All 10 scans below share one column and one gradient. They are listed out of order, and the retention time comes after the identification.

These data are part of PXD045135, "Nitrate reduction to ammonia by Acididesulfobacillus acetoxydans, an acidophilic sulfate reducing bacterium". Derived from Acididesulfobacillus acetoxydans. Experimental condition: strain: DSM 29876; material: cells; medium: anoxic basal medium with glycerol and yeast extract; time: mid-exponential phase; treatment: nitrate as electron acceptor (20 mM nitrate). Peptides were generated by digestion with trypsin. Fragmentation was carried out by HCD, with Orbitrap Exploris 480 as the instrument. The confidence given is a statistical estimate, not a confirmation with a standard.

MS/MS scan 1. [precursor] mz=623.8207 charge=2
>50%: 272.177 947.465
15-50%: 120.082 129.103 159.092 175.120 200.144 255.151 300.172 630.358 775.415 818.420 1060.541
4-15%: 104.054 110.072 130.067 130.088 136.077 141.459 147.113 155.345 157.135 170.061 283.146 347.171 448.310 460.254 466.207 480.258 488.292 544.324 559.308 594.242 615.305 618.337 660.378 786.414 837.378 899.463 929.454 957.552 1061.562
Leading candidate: WLEGMGLLGDR
Estimated probability: 99%
Alternatives: none in contention
Peak labels:
| m/z | ion |
|---|---|
| 947.47 | y9 |
| 272.18 | a2 |
| 818.42 | y8 |
| 159.09 | immonium W |
| 1060.54 | y10 |
| 630.36 | y6 |
| 175.12 | y1 |
| 300.17 | b2 |
| 615.31 | precursor-NH3++ |
| 929.45 | y9-H2O |
| 347.17 | y3 |
| 104.05 | immonium M |
| 460.25 | y4 |
RT: 34.4 min

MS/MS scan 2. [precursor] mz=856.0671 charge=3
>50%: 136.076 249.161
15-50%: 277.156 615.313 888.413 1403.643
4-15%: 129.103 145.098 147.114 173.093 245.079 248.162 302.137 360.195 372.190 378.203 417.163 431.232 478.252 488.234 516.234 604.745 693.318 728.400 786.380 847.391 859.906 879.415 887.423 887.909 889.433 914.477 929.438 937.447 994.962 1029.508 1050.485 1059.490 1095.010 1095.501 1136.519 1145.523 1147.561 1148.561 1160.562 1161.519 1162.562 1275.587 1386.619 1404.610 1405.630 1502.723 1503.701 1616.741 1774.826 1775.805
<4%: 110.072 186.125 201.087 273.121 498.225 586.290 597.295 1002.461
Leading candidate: YITAEDVGTNVQDMDWIHTETK
Estimated probability: 99%
Alternatives: none in contention
Peak labels:
| m/z | ion |
|---|---|
| 249.16 | a2 |
| 136.08 | immonium Y |
| 615.31 | y5 |
| 277.16 | b2 |
| 888.41 | y15++ isotope |
| 1403.64 | y11 |
| 173.09 | int TA |
| 478.25 | y4 |
| 1275.59 | y10 |
| 417.16 | int TAED |
| 728.40 | y6 |
| 887.91 | y15++ |
| 1145.52 | y20++ |
| 914.48 | y7 |
| 1386.62 | y11-NH3 |
| 378.20 | b3 |
| 129.10 | y1-H2O |
| 1160.56 | y9 |
| 248.16 | y2 |
| 1059.49 | y18++ |
| 1029.51 | y8 |
| 360.20 | b3-H2O |
| 937.45 | y16++ |
| 994.96 | y17++ |
| 145.10 | int TA-CO |
| 1502.72 | y12 |
| 1095.50 | b19++ |
| 879.42 | y15-NH3++ |
| 1774.83 | y15 |
| 1050.49 | y18-H2O++ |
| 693.32 | b6 |
| 372.19 | int VGTN |
| 1616.74 | y13 |
| 1136.52 | y20-H2O++ |
| 245.08 | int ED |
| 431.23 | b4-H2O |
| 302.14 | int TAE |
| 147.11 | y1 |
| 1095.01 | y19++ |
| 597.30 | y5-H2O |
| 201.09 | int AE |
| 273.12 | int GTN |
| 110.07 | immonium H |
RT: 30.7 min

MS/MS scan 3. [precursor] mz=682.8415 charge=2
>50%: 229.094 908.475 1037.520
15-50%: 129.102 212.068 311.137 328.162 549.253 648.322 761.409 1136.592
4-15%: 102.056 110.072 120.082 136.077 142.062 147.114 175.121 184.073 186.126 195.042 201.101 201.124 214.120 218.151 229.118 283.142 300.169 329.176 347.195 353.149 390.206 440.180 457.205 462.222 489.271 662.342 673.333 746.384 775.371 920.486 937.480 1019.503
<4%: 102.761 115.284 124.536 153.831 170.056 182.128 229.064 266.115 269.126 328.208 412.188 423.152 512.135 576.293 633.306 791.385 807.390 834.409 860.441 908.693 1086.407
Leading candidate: NNVEFLVSDEAK
Estimated probability: 99%
Alternatives: none in contention
Peak labels:
| m/z | ion |
|---|---|
| 229.09 | b2 |
| 1037.52 | y9 |
| 908.48 | y8 |
| 549.25 | y5 |
| 328.16 | b3 |
| 761.41 | y7 |
| 648.32 | y6 |
| 1136.59 | y10 |
| 212.07 | b2-NH3 |
| 129.10 | y1-H2O |
| 311.14 | b3-NH3 |
| 1019.50 | y9-H2O |
| 120.08 | immonium F |
| 440.18 | b4-NH3 |
| 457.21 | b4 |
| 218.15 | y2 |
| 347.20 | y3 |
| 201.10 | a2 |
| 147.11 | y1 |
| 462.22 | y4 |
| 229.12 | int VE |
| 186.13 | int NV-CO |
| 102.06 | immonium E |
| 390.21 | int EFL |
| 489.27 | int VEFL |
| 214.12 | int NV |
| 300.17 | a3 |
| 201.12 | y2-NH3 |
RT: 23.7 min

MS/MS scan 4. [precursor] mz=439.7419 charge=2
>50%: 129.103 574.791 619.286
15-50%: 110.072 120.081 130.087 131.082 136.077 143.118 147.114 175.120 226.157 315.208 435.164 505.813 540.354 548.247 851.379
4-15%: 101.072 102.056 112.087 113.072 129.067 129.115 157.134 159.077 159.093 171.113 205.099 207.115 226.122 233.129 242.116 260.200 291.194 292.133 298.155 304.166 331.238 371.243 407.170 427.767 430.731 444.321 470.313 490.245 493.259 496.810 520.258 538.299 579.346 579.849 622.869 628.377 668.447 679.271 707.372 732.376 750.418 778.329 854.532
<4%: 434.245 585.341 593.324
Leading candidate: (-17.03)-QGEHLALK
Estimated probability: 98%
Alternatives: none in contention
Peak labels:
| m/z | ion |
|---|---|
| 129.10 | y1-H2O |
| 619.29 | b6 |
| 147.11 | y1 |
| 435.16 | b4 |
| 548.25 | b5 |
| 130.09 | y1-NH3 |
| 110.07 | immonium H |
| 732.38 | b7 |
| 407.17 | a4 |
| 331.24 | y3 |
| 444.32 | y4 |
| 520.26 | a5 |
| 260.20 | y2 |
| 101.07 | immonium Q |
| 291.19 | y5++ |
| 430.73 | precursor-H2O++ |
| 102.06 | immonium E |
| 750.42 | y7-NH3 |
RT: 13.0 min

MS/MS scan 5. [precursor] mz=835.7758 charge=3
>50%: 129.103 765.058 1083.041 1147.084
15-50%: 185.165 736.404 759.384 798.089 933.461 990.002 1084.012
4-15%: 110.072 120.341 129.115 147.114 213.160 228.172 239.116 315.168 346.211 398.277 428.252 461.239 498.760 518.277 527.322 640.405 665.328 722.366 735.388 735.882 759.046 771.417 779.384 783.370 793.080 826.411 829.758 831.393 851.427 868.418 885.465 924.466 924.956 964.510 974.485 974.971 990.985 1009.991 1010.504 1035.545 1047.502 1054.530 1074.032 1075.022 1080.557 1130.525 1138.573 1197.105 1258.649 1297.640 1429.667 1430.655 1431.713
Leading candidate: IVKGEIPAREDFDALDFKDAQK
Estimated probability: 99%
Alternatives: none in contention
Peak labels:
| m/z | ion |
|---|---|
| 1083.04 | y19++ |
| 765.06 | y20+++ |
| 129.10 | y1-H2O |
| 1147.08 | y20++ |
| 933.46 | y16++ |
| 185.17 | a2 |
| 990.00 | y17++ |
| 736.40 | y6 |
| 213.16 | b2 |
| 346.21 | y3 |
| 1074.03 | y19-H2O++ |
| 1054.53 | y18++ |
| 1035.55 | y9 |
| 428.25 | int KGEI |
| 851.43 | y7 |
| 1138.57 | y20-NH3++ |
| 640.41 | b6 |
| 228.17 | int VK |
| 461.24 | y4 |
| 527.32 | b5 |
| 885.47 | b16++ |
| 1080.56 | b19++ |
| 1297.64 | y11 |
| 129.12 | immonium R |
| 924.96 | y16-NH3++ |
| 735.88 | b13++ |
| 315.17 | int KGE |
| 518.28 | y9++ |
| 147.11 | y1 |
| 924.47 | y16-H2O++ |
| 398.28 | b4 |
| 964.51 | y8 |
RT: 23.3 min

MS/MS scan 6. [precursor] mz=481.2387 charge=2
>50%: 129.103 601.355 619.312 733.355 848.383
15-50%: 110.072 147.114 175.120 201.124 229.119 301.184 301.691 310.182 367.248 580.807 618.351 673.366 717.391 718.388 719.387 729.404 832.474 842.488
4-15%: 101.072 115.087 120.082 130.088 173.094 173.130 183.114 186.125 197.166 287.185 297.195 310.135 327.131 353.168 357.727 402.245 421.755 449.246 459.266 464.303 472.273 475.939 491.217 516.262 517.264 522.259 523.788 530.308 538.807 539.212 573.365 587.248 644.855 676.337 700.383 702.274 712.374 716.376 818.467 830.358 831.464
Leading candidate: IDGGPPDYK
Estimated probability: 99%
Alternatives: none in contention
Peak labels:
| m/z | ion |
|---|---|
| 848.38 | y8 |
| 733.36 | y7 |
| 129.10 | y1-H2O |
| 619.31 | y5 |
| 201.12 | a2 |
| 229.12 | b2 |
| 310.18 | y2 |
| 147.11 | y1 |
| 676.34 | y6 |
| 522.26 | y4 |
| 130.09 | y1-NH3 |
| 327.13 | int DGGP |
Likely also present: RPLPHLQAQQVR, 3+, precursor 481.62. Ions: y1 175.12, b3 367.25, y3 402.25, b4 464.30, y4 530.31, y6 729.40, y7 842.49
RT: 10.1 min

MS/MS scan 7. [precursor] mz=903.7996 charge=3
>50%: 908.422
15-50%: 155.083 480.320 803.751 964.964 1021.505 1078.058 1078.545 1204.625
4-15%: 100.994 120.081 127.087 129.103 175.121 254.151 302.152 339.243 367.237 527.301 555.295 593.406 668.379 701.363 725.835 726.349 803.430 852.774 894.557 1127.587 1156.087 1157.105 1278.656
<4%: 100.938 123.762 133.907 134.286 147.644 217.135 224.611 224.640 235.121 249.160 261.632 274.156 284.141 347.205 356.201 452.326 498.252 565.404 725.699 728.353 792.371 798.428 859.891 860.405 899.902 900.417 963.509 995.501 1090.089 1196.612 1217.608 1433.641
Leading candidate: GPFPGVILIPHMPGWDEFSRETAR
Estimated probability: 99%
Alternatives: none in contention
Peak labels:
| m/z | ion |
|---|---|
| 908.42 | y15++ |
| 1204.63 | y21++ |
| 1021.51 | y17++ |
| 155.08 | b2 |
| 480.32 | int PGVIL |
| 1078.06 | y18++ |
| 964.96 | y16++ |
| 127.09 | a2 |
| 1156.09 | y20++ |
| 367.24 | int PGVI |
| 254.15 | int PGV |
| 120.08 | immonium F |
| 725.84 | y12++ |
| 302.15 | b3 |
| 593.41 | int PGVILI |
| 527.30 | a6 |
| 555.30 | b6 |
| 1127.59 | y19++ |
| 668.38 | b7 |
| 894.56 | b9 |
| 175.12 | y1 |
| 701.36 | y6-H2O |
| 995.50 | y8 |
| 859.89 | y14++ |
| 1433.64 | y12-NH3 |
| 899.90 | y15-NH3++ |
| 235.12 | int PH |
| 498.25 | y8++ |
| 274.16 | a3 |
| 284.14 | b3-H2O |
| 347.21 | y3 |
RT: 40.8 min

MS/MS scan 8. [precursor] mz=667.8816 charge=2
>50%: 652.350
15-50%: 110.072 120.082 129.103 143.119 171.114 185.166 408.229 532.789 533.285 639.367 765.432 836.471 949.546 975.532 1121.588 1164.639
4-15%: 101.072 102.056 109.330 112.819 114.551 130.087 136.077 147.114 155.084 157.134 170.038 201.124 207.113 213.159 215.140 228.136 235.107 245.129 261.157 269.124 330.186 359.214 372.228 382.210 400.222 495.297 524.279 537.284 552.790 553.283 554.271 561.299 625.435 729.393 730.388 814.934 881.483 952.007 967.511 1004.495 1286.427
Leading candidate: VAGGTLAIPFFNK
Estimated probability: 99%
Alternatives: none in contention
Peak labels:
| m/z | ion |
|---|---|
| 652.35 | y5 |
| 129.10 | y1-H2O |
| 171.11 | b2 |
| 143.12 | a2 |
| 120.08 | immonium F |
| 836.47 | y7 |
| 1164.64 | y11 |
| 765.43 | y6 |
| 408.23 | y3 |
| 949.55 | y8 |
| 147.11 | y1 |
| 261.16 | y2 |
| 130.09 | y1-NH3 |
| 228.14 | b3 |
| 537.28 | y4-H2O |
RT: 35.6 min

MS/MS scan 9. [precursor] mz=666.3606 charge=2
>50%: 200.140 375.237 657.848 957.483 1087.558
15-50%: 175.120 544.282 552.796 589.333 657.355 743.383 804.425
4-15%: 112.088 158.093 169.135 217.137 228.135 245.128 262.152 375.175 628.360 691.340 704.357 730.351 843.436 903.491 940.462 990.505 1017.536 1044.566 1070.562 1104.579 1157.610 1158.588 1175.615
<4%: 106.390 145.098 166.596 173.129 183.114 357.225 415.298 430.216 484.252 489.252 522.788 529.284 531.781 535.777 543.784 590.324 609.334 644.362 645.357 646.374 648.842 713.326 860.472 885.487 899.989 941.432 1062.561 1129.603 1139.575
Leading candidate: NIPFRDVDISR
Estimated probability: 99%
Alternatives: none in contention
Peak labels:
| m/z | ion |
|---|---|
| 375.24 | y3 |
| 957.48 | b8 |
| 657.85 | precursor-NH3++ |
| 200.14 | a2 |
| 1087.56 | y9-NH3 |
| 544.28 | y9-NH3++ |
| 552.80 | y9++ |
| 175.12 | y1 |
| 657.36 | precursor-H2O++ |
| 589.33 | y5 |
| 743.38 | b6 |
| 1157.61 | b10 |
| 228.14 | b2 |
| 245.13 | y2-NH3 |
| 704.36 | y6 |
| 1070.56 | b9 |
| 843.44 | y7-NH3 |
| 940.46 | b8-NH3 |
| 730.35 | int PFRDVD |
| 1104.58 | y9 |
| 158.09 | y1-NH3 |
| 990.51 | y8-NH3 |
| 628.36 | b5 |
| 262.15 | y2 |
| 112.09 | immonium R-NH3 |
| 609.33 | y10++ |
| 1139.58 | b10-H2O |
| 1129.60 | a10 |
| 860.47 | y7 |
| 535.78 | b9++ |
| 357.23 | y3-H2O |
| 543.78 | y9-H2O++ |
RT: 20.8 min

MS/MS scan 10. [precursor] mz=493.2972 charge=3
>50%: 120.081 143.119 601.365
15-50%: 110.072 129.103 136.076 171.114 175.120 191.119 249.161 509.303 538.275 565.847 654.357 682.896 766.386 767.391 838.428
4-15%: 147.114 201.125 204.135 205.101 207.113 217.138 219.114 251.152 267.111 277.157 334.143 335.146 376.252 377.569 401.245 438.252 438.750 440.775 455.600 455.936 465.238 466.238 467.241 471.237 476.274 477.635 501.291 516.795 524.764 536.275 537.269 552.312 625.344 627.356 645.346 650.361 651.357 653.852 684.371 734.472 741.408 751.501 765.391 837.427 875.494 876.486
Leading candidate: LYALHEPLPLRR
Estimated probability: 99%
Alternatives: none in contention
Peak labels:
| m/z | ion |
|---|---|
| 601.37 | y10++ |
| 682.90 | y11++ |
| 136.08 | immonium Y |
| 509.30 | y8++ |
| 249.16 | a2 |
| 175.12 | y1 |
| 565.85 | y9++ |
| 110.07 | immonium H |
| 277.16 | b2 |
| 751.50 | y6 |
| 376.25 | y6++ |
| 440.78 | y7++ |
| 455.94 | y11+++ isotope |
| 734.47 | y6-NH3 |
| 401.25 | y10+++ |
| 455.60 | y11+++ |
| 377.57 | y9+++ |
RT: 20.7 min